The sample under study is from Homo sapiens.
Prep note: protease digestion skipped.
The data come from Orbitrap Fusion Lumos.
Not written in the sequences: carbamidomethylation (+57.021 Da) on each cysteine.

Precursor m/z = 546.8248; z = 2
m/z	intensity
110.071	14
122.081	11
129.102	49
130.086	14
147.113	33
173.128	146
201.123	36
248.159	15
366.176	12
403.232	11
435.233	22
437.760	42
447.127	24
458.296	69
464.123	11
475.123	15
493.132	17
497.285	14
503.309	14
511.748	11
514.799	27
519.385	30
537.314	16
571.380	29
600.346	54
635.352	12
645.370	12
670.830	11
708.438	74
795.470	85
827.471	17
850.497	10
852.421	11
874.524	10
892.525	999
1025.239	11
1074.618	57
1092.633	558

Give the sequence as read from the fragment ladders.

The 2+ precursor ion, m/z 546.8248, has neutral mass 1091.635 Da.

Start at 19.018 (water plus a proton) and follow the y series from the C-terminus:
y1 147.113: +128.095 = K
y2 248.159: +101.046 = T
y4 458.296: +210.137 = maybe L/I + P; order not shown
y5 571.380: +113.084 = L/I
y6 708.438: +137.058 = H
y7 795.470: +87.032 = S
y8 892.525: +97.055 = P
From the last y ion up to MH+: 200.12 = maybe L/I + S, or T + V; order not shown

b ladder as read from the N-terminus, with a proton (1.007) as the base:
b2 201.123: +200.116 = maybe L/I + S, or T + V; order not shown
b? 635.352: +434.229 = a stretch that the mass alone does not identify

These steps get as far as {200.116}PSHL{210.137}TK, leaving the gaps open. L = Leu or Ile.

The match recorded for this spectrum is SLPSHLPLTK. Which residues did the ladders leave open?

Gap 200.116 -> SL (200.116)
Gap 210.137 -> PL (210.137)
Total: 1091.634 Da calculated, 1091.635 Da from the precursor.

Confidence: confident, 99%
Fragment annotation: Imm-H 110.071; y1-H2O 129.102; y1-NH3 130.086; y1 147.113; a2 173.128; b2 201.123; y2 248.159; int(LPSH) 435.233; y8-H2O++ 437.760; y4 458.296; y9++ 503.309; y5 571.380; b6 635.352; int(PSHLPL) 645.370; y6 708.438; y7 795.470; b8-H2O 827.471; y8 892.525; p 1092.633